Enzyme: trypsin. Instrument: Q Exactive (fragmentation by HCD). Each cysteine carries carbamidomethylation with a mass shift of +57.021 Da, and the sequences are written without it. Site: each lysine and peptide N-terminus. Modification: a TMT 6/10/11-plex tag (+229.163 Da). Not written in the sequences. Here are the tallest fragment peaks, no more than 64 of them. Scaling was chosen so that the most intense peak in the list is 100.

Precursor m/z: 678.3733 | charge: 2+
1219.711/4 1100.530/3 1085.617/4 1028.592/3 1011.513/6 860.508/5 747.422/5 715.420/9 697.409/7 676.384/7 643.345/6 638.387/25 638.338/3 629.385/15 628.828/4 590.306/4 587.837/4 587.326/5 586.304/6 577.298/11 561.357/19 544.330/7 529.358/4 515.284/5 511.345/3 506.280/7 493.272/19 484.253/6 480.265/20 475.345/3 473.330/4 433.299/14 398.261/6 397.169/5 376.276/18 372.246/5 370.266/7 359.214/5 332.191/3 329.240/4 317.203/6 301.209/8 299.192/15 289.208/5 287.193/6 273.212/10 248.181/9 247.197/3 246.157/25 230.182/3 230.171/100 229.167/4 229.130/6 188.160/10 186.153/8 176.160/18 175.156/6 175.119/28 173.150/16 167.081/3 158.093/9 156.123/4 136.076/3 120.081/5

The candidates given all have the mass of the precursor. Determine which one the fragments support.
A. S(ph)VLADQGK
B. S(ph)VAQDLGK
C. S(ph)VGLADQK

Candidate A, S(ph)VLADQGK. The counts of b and y ions that match are 7 for A, 4 for B and 3 for C.

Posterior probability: 99%
What each peak is:
whole tag	230.171
y1	376.276
b1	397.169
b2-98	398.261
y2	433.299
b3-98	511.345
y3-17	544.330
y3	561.357
parent-98^2	629.385
y4	676.384
b5-98	697.409
y5	747.422
y6	860.508